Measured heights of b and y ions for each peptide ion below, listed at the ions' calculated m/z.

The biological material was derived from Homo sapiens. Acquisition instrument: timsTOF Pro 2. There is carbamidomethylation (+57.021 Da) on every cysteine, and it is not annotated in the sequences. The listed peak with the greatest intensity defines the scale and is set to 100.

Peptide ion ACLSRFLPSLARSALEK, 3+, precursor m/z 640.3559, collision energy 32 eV
[
276.155 73 (y2)
424.726 76 (b7^2+)
473.252 100 (b8^2+)
536.311 65 (y10^2+)
573.310 19 (b10^2+)
666.388 20 (y12^2+)
765.914 74 (b14^2+)
787.954 64 (y14^2+)
822.456 47 (b15^2+)
844.496 55 (y15^2+)
848.445 25 (b7)
886.977 85 (b16^2+)
945.497 57 (b8)
974.563 50 (y9)
1032.530 47 (b9)
1071.616 33 (y10)
1331.768 7 (y12)
]

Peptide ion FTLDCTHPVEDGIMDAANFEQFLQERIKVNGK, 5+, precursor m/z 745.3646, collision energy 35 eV
[
249.123 26 (b2)
362.207 18 (b3)
417.246 34 (y4)
472.288 35 (y8^2+)
592.859 20 (y10^2+)
600.771 34 (b10^2+)
637.265 25 (b5)
658.425 31 (y6)
666.393 100 (y11^2+)
686.796 39 (b12^2+)
730.423 33 (y12^2+)
743.338 46 (b13^2+)
794.944 56 (y13^2+)
814.526 33 (y7)
866.371 22 (b15^2+)
868.478 25 (y14^2+)
875.372 41 (b7)
901.890 31 (b16^2+)
925.500 48 (y15^2+)
961.018 51 (y16^2+)
994.430 34 (b18^2+)
1054.050 34 (y18^2+)
1071.493 10 (b9)
1071.627 17 (y9)
1184.711 26 (y10)
1200.535 7 (b10)
1372.584 29 (b12)
1459.838 13 (y12)
1485.668 16 (b13)
]

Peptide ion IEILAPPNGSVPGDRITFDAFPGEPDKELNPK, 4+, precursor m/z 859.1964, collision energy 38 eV
[
243.134 83 (b2)
356.218 82 (b3)
469.302 83 (b4)
540.339 100 (b5)
612.317 76 (y11^2+)
721.370 77 (y13^2+)
728.430 66 (y6)
865.975 33 (b17^2+)
959.483 45 (y17^2+)
1221.619 55 (y22^2+)
1223.627 27 (y11)
1399.193 34 (y26^2+)
]

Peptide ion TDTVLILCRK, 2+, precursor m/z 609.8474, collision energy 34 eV
[
217.082 10 (b2)
303.214 7 (y2)
318.130 45 (b3)
417.198 14 (b4)
463.245 25 (y3)
530.282 5 (b5)
576.329 74 (y4)
643.366 6 (b6)
689.413 43 (y5)
756.450 7 (b7)
802.497 100 (y6)
901.565 24 (y7)
916.481 1 (b8)
1002.613 13 (y8)
1072.582 8 (b9)
1117.640 5 (y9)
]

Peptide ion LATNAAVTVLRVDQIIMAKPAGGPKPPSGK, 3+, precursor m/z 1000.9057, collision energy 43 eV
[
485.272 54 (y5)
718.408 62 (y15^2+)
726.912 32 (b14^2+)
767.441 20 (y8)
783.454 33 (b15^2+)
838.979 51 (y17^2+)
992.552 100 (y11)
1005.082 6 (b19^2+)
1110.663 43 (b11)
1117.638 46 (b22^2+)
1120.647 17 (y12)
1678.985 32 (b16)
]

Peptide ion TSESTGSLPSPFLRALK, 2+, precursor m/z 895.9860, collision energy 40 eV
[
405.162 71 (b4)
650.263 54 (b7)
763.347 68 (b8)
1028.625 100 (y9)
1141.709 77 (y10)
1228.741 44 (y11)
1285.763 69 (y12)
1460.738 37 (b14)
]

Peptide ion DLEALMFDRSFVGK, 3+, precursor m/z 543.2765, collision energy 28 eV
[
204.134 50 (y2)
229.118 45 (b2)
303.203 32 (y3)
358.161 43 (b3)
429.198 22 (b4)
478.253 30 (y8^2+)
537.303 15 (y5)
542.282 16 (b5)
543.774 48 (y9^2+)
600.316 64 (y10^2+)
635.834 95 (y11^2+)
673.323 34 (b6)
693.404 27 (y6)
700.356 100 (y12^2+)
756.898 35 (y13^2+)
808.431 4 (y7)
955.500 46 (y8)
1086.540 21 (y9)
1178.551 13 (b10)
1270.661 11 (y11)
]

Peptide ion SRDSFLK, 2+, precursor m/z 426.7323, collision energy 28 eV
[
244.140 17 (b2)
260.197 35 (y2)
359.167 27 (b3)
446.199 46 (b4)
494.297 29 (y4)
593.268 100 (b5)
609.324 14 (y5)
706.352 68 (b6)
]

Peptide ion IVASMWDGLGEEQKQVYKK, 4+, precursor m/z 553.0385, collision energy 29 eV
[
275.208 59 (y2)
371.229 61 (b4)
438.271 37 (y3)
502.269 57 (b5)
590.322 86 (y9^2+)
618.833 82 (y10^2+)
675.375 57 (y11^2+)
688.349 31 (b6)
703.886 71 (y12^2+)
761.399 43 (y13^2+)
793.493 39 (y6)
803.376 44 (b7)
854.439 100 (y14^2+)
860.397 44 (b8)
963.475 64 (y16^2+)
1179.637 30 (y9)
1236.658 35 (y10)
]

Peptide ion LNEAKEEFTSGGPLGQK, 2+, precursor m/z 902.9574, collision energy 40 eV
[
332.193 51 (y3)
357.177 69 (b3)
542.330 100 (y5)
556.309 73 (b5)
599.351 66 (y6)
656.373 19 (y7)
685.352 72 (b6)
743.405 81 (y8)
814.394 58 (b7)
844.452 80 (y9)
961.463 50 (b8)
991.521 29 (y10)
1120.563 52 (y11)
1249.606 37 (y12)
1448.738 53 (y14)
1530.743 43 (b15)
1691.823 29 (y16)
]

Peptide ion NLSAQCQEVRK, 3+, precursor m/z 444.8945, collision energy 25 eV
[
303.214 12 (y2)
402.282 10 (y3)
410.211 24 (y6^2+)
474.240 11 (y7^2+)
509.759 33 (y8^2+)
514.262 7 (b5)
531.325 20 (y4)
553.275 100 (y9^2+)
609.817 4 (y10^2+)
659.383 10 (y5)
819.414 20 (y6)
947.473 2 (y7)
]

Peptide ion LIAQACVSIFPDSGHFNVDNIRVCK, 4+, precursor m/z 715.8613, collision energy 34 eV
[
227.175 8 (b2)
298.213 7 (b3)
307.143 2 (y2)
338.202 3 (y5^2+)
395.224 4 (y6^2+)
406.212 6 (y3)
426.271 6 (b4)
452.737 5 (y7^2+)
497.308 9 (b5)
502.271 3 (y8^2+)
559.293 2 (y9^2+)
562.313 7 (y4)
632.827 4 (y10^2+)
657.339 14 (b6)
675.397 3 (y5)
701.356 6 (y11^2+)
729.867 4 (y12^2+)
756.407 9 (b7)
773.383 13 (y13^2+)
789.440 8 (y6)
830.897 8 (y14^2+)
843.439 11 (b8)
872.430 4 (b16^2+)
879.423 100 (y15^2+)
904.467 10 (y7)
952.957 38 (y16^2+)
956.523 3 (b9)
1003.535 5 (y8)
1009.499 11 (y17^2+)
1036.499 4 (b19^2+)
1053.015 31 (y18^2+)
1093.520 1 (b20^2+)
1102.549 10 (y19^2+)
1103.592 4 (b10)
1117.578 6 (y9)
1182.565 7 (y20^2+)
1218.083 9 (y21^2+)
1264.647 6 (y10)
1282.113 2 (y22^2+)
1317.631 1 (y23^2+)
1401.706 2 (y11)
1402.703 2 (b13)
1458.727 1 (y12)
1459.725 2 (b14)
1660.786 3 (y14)
]

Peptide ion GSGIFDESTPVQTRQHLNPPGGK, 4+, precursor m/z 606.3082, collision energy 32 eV
[
358.208 39 (y4)
455.261 38 (y5)
462.235 34 (b5)
552.307 11 (y10^2+)
569.304 30 (y6)
577.262 29 (b6)
602.831 50 (y11^2+)
666.860 34 (y12^2+)
682.388 18 (y7)
706.304 23 (b7)
716.394 32 (y13^2+)
764.921 100 (y14^2+)
815.445 28 (y15^2+)
819.447 8 (y8)
858.961 29 (y16^2+)
923.482 35 (y17^2+)
947.506 23 (y9)
980.995 28 (y18^2+)
1054.530 27 (y19^2+)
1138.556 6 (b22^2+)
]

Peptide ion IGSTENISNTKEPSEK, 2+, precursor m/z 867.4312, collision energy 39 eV
[
258.145 55 (b3)
460.240 76 (y4)
488.235 31 (b5)
589.283 55 (y5)
715.362 100 (b7)
717.378 55 (y6)
916.437 39 (b9)
932.468 46 (y8)
1019.500 40 (y9)
1145.580 74 (b11)
1246.627 35 (y11)
1274.622 65 (b12)
]